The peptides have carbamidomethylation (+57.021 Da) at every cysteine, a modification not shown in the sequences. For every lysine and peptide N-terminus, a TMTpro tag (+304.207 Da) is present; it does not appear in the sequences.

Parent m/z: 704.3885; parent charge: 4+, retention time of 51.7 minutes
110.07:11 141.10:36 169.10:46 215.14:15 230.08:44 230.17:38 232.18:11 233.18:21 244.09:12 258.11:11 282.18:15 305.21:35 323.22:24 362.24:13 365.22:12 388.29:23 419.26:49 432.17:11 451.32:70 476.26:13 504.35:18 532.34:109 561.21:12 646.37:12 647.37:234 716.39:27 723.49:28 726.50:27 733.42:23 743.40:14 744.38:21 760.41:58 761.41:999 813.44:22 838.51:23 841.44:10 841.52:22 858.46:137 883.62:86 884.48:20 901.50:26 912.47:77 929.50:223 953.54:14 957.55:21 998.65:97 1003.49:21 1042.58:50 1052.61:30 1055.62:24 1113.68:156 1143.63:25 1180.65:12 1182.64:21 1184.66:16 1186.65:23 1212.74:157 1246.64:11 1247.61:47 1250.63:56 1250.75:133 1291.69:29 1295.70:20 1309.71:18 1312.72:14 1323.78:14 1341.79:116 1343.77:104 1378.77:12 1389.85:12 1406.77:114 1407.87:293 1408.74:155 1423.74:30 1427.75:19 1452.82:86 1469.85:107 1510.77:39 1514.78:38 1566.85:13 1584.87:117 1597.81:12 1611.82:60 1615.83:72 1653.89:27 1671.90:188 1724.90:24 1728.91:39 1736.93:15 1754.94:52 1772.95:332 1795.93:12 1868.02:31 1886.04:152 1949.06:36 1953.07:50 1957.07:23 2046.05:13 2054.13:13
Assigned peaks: 451.32 is y1, 883.62 is y2, 998.65 is y3, 1113.68 is y4, 1212.74 is y5, 1341.79 is y6, 1469.85 is y7, 1584.87 is y8, 1671.90 is y9, 1772.95 is y10, 1886.04 is y11, 1957.07 is y12, 2054.13 is y13, 362.24 is b1, 419.26 is b2, 532.34 is b3, 647.37 is b4, 761.41 is b5, 858.46 is b6, 929.50 is b7, 1042.58 is b8, 1143.63 is b9, 1323.78 is y6-18, 1452.82 is y7-17, 1566.85 is y8-18, 1653.89 is y9-18, 1754.94 is y10-18, 1868.02 is y11-18, 743.40 is b5-18, 744.38 is b5-17, 841.44 is b6-17, 912.47 is b7-17, 504.35 is a3, 733.42 is a5, 901.50 is a7, 141.10 is internal-PA-28, 169.10 is internal-PA, 215.14 is internal-IT, 230.08 is internal-DN, 244.09 is internal-DQ, 258.11 is internal-QE, 282.18 is internal-PAI, 432.17 is internal-TSDQ, 305.21 is intact tag
Peptide call: GGIDNPAITSDQEVDDKK (high)
Chemical formula: C102[13C]21H203N25[15N]6O42 | Calculated mass: 2813.5229 Da | Precursor error: +0.7 ppm | Protein: Rho GTPase-activating protein 5 (Arhgap5, A6HBI5) | Location: 1210-1227 | Observed mass: 2813.525 Da

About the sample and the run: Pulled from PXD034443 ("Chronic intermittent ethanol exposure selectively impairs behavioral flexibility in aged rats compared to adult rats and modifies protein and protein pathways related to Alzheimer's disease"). The sample was prepared from Rattus norvegicus. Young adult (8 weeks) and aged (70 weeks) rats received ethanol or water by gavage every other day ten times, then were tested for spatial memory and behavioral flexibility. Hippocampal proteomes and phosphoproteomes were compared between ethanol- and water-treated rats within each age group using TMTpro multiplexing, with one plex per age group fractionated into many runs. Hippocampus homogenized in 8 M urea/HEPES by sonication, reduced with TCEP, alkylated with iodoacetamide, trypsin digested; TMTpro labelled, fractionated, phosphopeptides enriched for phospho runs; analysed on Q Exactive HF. Protein digestion was performed with trypsin. Instrument used: Q Exactive HF.